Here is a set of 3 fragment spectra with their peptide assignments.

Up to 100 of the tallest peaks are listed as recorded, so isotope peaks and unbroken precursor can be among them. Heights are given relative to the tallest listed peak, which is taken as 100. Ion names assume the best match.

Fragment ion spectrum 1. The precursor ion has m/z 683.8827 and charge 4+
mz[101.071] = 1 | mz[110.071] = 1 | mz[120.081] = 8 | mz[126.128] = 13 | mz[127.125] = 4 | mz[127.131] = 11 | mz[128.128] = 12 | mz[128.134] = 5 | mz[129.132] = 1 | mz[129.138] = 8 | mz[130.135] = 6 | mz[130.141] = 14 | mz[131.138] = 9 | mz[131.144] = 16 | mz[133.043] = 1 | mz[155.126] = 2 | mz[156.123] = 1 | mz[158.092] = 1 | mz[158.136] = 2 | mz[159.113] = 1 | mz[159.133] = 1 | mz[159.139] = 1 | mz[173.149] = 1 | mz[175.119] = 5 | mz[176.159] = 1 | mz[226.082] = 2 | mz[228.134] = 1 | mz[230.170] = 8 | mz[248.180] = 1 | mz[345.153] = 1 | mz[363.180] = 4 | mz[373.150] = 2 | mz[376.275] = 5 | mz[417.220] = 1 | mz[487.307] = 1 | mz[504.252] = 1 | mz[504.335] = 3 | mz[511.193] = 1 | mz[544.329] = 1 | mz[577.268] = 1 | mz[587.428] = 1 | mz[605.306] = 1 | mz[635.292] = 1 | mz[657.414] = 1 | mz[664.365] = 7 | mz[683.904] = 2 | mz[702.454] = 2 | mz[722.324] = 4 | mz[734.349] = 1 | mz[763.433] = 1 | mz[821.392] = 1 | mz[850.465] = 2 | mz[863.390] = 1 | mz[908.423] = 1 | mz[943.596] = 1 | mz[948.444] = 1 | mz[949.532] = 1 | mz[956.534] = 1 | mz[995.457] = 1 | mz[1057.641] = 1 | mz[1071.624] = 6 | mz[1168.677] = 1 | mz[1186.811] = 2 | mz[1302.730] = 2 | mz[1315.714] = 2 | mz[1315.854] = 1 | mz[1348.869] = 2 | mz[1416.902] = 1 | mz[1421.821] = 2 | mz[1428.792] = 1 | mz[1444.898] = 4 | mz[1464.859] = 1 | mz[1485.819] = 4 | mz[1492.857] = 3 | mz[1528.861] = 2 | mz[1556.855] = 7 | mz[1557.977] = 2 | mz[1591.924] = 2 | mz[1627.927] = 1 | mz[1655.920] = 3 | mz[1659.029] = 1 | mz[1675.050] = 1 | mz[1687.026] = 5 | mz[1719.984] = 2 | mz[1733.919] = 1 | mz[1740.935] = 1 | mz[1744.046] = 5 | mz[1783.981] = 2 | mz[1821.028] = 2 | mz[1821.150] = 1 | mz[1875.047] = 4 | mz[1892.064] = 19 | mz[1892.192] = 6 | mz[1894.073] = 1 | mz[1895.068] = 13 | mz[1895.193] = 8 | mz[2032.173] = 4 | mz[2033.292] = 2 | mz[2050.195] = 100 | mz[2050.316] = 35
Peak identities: y1 +K[+229.1629] = 376.275, y2 +Q = 504.335, y3 +C[+57.0215] = 664.365, y4 +V = 763.433, y5 +S = 850.465, y6 +V = 949.532, b5 = 1071.624, b6 +P = 1168.677, b7 +M[+15.9949] = 1315.714, b8 +L = 1428.792, b9 +G = 1485.819, b10 +A = 1556.855, b11 +V = 1655.920, b12 +Q = 1783.981, y2-NH3 = 487.307, y5-NH3^2+ = 417.220, b9-CH4SO = 1421.821, b10-CH4SO = 1492.857, b11-CH4SO = 1591.924, b12-CH4SO = 1719.984, a10 = 1528.861, a11 = 1627.927, immonium Q = 101.071, immonium C(cam) = 133.043, cleaved tag = 230.170, tag reporter = 126.128, tag reporter = 127.125, tag reporter = 127.131, tag reporter = 128.128, tag reporter = 128.134, tag reporter = 129.132, tag reporter = 129.138, tag reporter = 130.135, tag reporter = 130.141, tag reporter = 131.138, tag reporter = 131.144
Candidate peptides: {"[+229.1629]-YTYGK[+229.1629]PM[+15.9949]LGAVQVSVC[+57.0215]QK[+229.1629]": "strong"}
Elemental formula: C114[13C]12H205N26[15N]3O33S2; Intensity explained: 37%; Backbone bonds with an ion: 13 of 17; Stretches of unproven order: Y1-K5

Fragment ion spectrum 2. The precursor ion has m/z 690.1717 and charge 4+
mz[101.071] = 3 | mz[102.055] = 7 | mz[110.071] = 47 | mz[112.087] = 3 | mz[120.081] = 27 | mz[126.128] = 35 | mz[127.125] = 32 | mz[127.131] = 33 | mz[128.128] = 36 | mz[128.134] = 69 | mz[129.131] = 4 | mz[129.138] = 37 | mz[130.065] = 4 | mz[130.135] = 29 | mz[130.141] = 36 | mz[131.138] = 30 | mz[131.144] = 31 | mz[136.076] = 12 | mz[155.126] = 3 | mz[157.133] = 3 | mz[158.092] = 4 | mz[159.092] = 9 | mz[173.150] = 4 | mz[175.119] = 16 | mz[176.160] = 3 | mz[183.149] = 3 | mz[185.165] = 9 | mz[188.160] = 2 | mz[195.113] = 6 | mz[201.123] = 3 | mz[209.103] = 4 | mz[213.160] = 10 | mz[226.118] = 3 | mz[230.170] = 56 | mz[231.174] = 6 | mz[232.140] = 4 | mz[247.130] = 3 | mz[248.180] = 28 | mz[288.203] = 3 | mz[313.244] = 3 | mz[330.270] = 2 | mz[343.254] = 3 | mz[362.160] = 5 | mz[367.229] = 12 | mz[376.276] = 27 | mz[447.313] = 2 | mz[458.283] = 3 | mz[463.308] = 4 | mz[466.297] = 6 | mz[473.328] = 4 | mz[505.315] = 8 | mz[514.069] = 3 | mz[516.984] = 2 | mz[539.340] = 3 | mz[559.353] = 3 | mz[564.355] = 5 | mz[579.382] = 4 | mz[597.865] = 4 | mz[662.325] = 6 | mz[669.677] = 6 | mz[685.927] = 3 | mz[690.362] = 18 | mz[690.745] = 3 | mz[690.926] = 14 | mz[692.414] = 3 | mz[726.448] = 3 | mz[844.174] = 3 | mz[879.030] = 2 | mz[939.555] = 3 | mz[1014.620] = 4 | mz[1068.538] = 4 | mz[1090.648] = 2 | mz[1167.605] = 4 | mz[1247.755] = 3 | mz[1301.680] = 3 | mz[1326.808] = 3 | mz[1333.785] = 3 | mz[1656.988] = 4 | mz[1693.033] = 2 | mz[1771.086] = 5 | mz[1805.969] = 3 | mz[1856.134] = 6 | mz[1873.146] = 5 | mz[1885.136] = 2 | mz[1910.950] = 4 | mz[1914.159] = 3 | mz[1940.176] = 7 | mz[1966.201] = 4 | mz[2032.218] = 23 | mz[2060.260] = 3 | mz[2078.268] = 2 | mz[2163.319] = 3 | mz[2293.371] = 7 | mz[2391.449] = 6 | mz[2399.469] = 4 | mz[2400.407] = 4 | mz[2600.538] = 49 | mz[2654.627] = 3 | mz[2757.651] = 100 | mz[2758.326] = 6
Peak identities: y1 +K[+229.1629] = 376.276, y2 +E = 505.315, y13 = 2032.218, y16 +VLF = 2391.449, b1 +[+229.1629]-H = 367.229, b2 +V = 466.297, b3 +L = 579.382, b4 +F = 726.448, b10 = 1656.988, precursor = 2757.651, immonium E = 102.055, immonium H = 110.071, immonium R-NH3 = 112.087, immonium F = 120.081, cleaved tag = 230.170, tag reporter = 126.128, tag reporter = 127.125, tag reporter = 127.131, tag reporter = 128.128, tag reporter = 128.134, tag reporter = 129.131, tag reporter = 129.138, tag reporter = 130.135, tag reporter = 130.141, tag reporter = 131.138, tag reporter = 131.144, cleaved tag isotope = 231.174
Candidate peptides: {"[+229.1629]-HVLFPLK[+229.1629]SEFVILRDEK[+229.1629]": "strong"}
Elemental formula: C122[13C]12H216N27[15N]3O31; Intensity explained: 64%; Backbone bonds with an ion: 7 of 16; Stretches of unproven order: P5-F10, V11-D15

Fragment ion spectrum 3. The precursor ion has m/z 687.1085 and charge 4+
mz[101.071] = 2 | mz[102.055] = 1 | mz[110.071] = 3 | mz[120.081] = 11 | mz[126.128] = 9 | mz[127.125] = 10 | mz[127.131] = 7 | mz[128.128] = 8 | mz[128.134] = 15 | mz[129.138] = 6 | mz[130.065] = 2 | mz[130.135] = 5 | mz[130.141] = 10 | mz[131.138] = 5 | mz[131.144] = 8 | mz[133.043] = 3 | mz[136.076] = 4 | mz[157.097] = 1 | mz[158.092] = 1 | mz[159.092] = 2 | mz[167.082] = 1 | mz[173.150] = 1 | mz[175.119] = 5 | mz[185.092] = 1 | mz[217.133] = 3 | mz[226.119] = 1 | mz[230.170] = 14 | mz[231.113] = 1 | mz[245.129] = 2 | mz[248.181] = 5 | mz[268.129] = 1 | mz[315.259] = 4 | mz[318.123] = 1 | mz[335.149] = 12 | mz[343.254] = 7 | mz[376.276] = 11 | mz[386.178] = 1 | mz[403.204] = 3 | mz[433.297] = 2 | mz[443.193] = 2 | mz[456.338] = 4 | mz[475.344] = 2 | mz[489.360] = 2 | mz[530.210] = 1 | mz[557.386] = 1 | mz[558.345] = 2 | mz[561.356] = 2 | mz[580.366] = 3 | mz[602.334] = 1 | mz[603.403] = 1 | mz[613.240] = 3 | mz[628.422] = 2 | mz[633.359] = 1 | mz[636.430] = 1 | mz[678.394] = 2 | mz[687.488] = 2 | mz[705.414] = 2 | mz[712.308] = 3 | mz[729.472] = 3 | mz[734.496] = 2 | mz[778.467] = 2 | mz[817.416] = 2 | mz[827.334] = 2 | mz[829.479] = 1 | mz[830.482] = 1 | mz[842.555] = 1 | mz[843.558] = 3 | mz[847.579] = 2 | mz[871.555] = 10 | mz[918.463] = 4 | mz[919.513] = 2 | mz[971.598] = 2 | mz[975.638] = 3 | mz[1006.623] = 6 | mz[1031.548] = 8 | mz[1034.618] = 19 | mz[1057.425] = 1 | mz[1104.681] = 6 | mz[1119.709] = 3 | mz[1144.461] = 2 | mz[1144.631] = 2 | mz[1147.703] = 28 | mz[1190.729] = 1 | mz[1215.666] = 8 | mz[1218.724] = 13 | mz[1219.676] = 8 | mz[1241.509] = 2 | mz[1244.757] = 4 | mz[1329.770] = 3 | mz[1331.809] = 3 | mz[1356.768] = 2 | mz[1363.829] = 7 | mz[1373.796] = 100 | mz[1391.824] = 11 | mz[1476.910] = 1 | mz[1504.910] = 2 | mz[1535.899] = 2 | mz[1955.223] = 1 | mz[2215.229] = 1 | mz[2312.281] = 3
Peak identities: y1 +R = 175.119, y2 +C[+57.0215] = 335.149, y4 +YD = 613.240, y5 +V = 712.308, y6 +D = 827.334, y8 +TE = 1057.425, y9 +S = 1144.461, y10 +P = 1241.509, b2 +[+229.1629]-K[+229.1629]F = 734.496, b3 +H = 871.555, b4 +Y = 1034.618, b5 +L = 1147.703, b6 +P = 1244.757, b7 +F = 1391.824, b8 +L = 1504.910, y1-NH3 = 158.092, y2-NH3 = 318.123, a3 = 843.558, a4 = 1006.623, a5 = 1119.709, a7 = 1363.829, a8 = 1476.910, internal PS-CO = 157.097, internal PS-H2O = 167.082, internal PS = 185.092, internal PF-CO = 217.133, internal PF = 245.129, internal PSTED = 530.210, immonium E = 102.055, immonium H = 110.071, immonium F = 120.081, immonium C(cam) = 133.043, immonium Y = 136.076, cleaved tag = 230.170, tag reporter = 126.128, tag reporter = 127.125, tag reporter = 127.131, tag reporter = 128.128, tag reporter = 128.134, tag reporter = 129.138, tag reporter = 130.135, tag reporter = 130.141, tag reporter = 131.138, tag reporter = 131.144
Candidate peptides: {"[+229.1629]-K[+229.1629]FHYLPFLPSTEDVYDC[+57.0215]R": "very strong"}
Elemental formula: C122[13C]8H191N27[15N]2O34S; Intensity explained: 50%; Backbone bonds with an ion: 14 of 17; Stretches of unproven order: K1-F2, T11-E12, Y15-D16

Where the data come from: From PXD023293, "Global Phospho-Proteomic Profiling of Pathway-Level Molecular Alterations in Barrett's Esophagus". Sample organism: Homo sapiens. Proteins were cut into peptides with trypsin. These spectra were measured on Q Exactive HF-X. Charge deconvolution was applied to those fragments whose charge was readable.